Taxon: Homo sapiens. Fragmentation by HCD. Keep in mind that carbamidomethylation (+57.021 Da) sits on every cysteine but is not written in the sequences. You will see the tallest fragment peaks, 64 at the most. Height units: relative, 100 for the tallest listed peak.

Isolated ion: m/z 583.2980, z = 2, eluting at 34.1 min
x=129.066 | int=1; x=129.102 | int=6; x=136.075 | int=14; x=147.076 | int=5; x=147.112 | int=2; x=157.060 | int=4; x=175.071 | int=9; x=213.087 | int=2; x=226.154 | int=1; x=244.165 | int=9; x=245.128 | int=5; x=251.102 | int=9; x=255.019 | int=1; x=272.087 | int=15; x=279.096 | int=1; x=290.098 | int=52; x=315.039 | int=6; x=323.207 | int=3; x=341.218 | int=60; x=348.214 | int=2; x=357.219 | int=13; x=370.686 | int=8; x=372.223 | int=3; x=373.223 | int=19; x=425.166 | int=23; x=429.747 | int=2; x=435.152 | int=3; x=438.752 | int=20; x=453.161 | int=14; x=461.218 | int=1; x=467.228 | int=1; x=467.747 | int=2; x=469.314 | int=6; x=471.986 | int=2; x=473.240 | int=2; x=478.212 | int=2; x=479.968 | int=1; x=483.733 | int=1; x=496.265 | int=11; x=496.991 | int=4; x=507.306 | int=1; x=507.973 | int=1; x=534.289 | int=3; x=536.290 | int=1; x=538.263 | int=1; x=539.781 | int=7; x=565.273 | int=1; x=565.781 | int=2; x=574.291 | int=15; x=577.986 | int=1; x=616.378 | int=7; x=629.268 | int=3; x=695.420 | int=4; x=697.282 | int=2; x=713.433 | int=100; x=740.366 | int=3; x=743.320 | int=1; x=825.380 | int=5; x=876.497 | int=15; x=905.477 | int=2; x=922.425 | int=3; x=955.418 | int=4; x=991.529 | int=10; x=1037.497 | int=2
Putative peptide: SSDYPFKPPK
Confidence in the match: 99%
Molecular formula: C55H80N12O16; Theoretical neutral mass: 1164.5815 Da; Intensity explained: 87%; Protein: Ubiquitin-conjugating enzyme E2 E3 (UBE2E3, Q969T4); Location: 117-126; Measured neutral mass: 1164.581 Da
Fragment ions:
x=129.066 | int=1 | annotation=?; x=129.102 | int=6 | annotation=y1-H2O; x=136.075 | int=14 | annotation=Imm-Y; x=147.076 | int=5 | annotation=a2; x=147.112 | int=2 | annotation=y1; x=157.060 | int=4 | annotation=b2-H2O; x=175.071 | int=9 | annotation=b2; x=213.087 | int=2 | annotation=?; x=226.154 | int=1 | annotation=y2-H2O; x=244.165 | int=9 | annotation=y2; x=245.128 | int=5 | annotation=int PF; x=251.102 | int=9 | annotation=int DY-CO; x=255.019 | int=1 | annotation=?; x=272.087 | int=15 | annotation=b3-H2O; x=279.096 | int=1 | annotation=int DY; x=290.098 | int=52 | annotation=b3; x=315.039 | int=6 | annotation=?; x=323.207 | int=3 | annotation=y3-H2O; x=341.218 | int=60 | annotation=y3; x=348.214 | int=2 | annotation=?; x=357.219 | int=13 | annotation=y6++; x=370.686 | int=8 | annotation=?; x=372.223 | int=3 | annotation=?; x=373.223 | int=19 | annotation=int PFK; x=425.166 | int=23 | annotation=a4; x=429.747 | int=2 | annotation=?; x=435.152 | int=3 | annotation=b4-H2O; x=438.752 | int=20 | annotation=y7++; x=453.161 | int=14 | annotation=b4; x=461.218 | int=1 | annotation=?; x=467.228 | int=1 | annotation=?; x=467.747 | int=2 | annotation=?; x=469.314 | int=6 | annotation=y4; x=471.986 | int=2 | annotation=?; x=473.240 | int=2 | annotation=?; x=478.212 | int=2 | annotation=?; x=479.968 | int=1 | annotation=?; x=483.733 | int=1 | annotation=?; x=496.265 | int=11 | annotation=y8++; x=496.991 | int=4 | annotation=?; x=507.306 | int=1 | annotation=?; x=507.973 | int=1 | annotation=?; x=534.289 | int=3 | annotation=?; x=536.290 | int=1 | annotation=?; x=538.263 | int=1 | annotation=?; x=539.781 | int=7 | annotation=y9++; x=565.273 | int=1 | annotation=?; x=565.781 | int=2 | annotation=?; x=574.291 | int=15 | annotation=parent-H2O++; x=577.986 | int=1 | annotation=?; x=616.378 | int=7 | annotation=y5; x=629.268 | int=3 | annotation=?; x=695.420 | int=4 | annotation=?; x=697.282 | int=2 | annotation=b6; x=713.433 | int=100 | annotation=y6; x=740.366 | int=3 | annotation=?; x=743.320 | int=1 | annotation=?; x=825.380 | int=5 | annotation=b7; x=876.497 | int=15 | annotation=y7; x=905.477 | int=2 | annotation=?; x=922.425 | int=3 | annotation=b8; x=955.418 | int=4 | annotation=?; x=991.529 | int=10 | annotation=y8; x=1037.497 | int=2 | annotation=?